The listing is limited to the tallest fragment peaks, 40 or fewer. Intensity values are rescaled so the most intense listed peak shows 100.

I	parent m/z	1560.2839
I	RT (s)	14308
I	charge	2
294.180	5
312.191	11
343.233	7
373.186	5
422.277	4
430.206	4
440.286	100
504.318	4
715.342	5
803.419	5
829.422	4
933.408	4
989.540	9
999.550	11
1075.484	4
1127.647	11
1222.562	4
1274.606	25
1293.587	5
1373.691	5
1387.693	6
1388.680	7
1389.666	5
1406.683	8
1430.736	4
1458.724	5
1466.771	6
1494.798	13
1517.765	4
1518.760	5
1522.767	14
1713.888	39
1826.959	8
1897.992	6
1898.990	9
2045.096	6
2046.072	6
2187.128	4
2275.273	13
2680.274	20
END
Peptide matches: {"GSMVGPFQEAAFALPVSGMDKPVFTDPPVK": 0.90}
Chemical formula: C143H219N33O41S2 | Calculated monoisotopic mass: 3118.5508 Da | Precursor mass error: +0.8 ppm | Matched intensity: 80% | Bonds covered: 13 of 29 | Protein: Peptidyl-prolyl cis-trans isomerase NIMA-interacting 4 (PIN4, Q9Y237) | Stretches of unproven order: G1-E9, P15-V16, M19-D20, P22-V23, F24-D26, P28-K30
Peak annotations:
343.23,y3
440.29,y4
803.42,y7
999.55,y9
1127.65,y10
1373.69,y12
1430.74,y13
1517.77,y14
1713.89,y16
1826.96,y17
1897.99,y18
2045.10,y19
2187.13,y21
933.41,b9
1075.48,b11
1222.56,b12
1293.59,b13
1406.68,b14
2680.27,b26
422.28,y4-H2O
1522.77,y29-H2O 2+
1388.68,b14-H2O
1389.67,b14-NH3
1274.61,b25-NH3 2+
294.18,int. PPV
373.19,int. PFQ
430.21,int. GPFQ
1518.76,y14 iso1
1898.99,y18 iso1

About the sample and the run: This one is from Homo sapiens. Protein cleavage by trypsin. MS2 fragmentation method: HCD.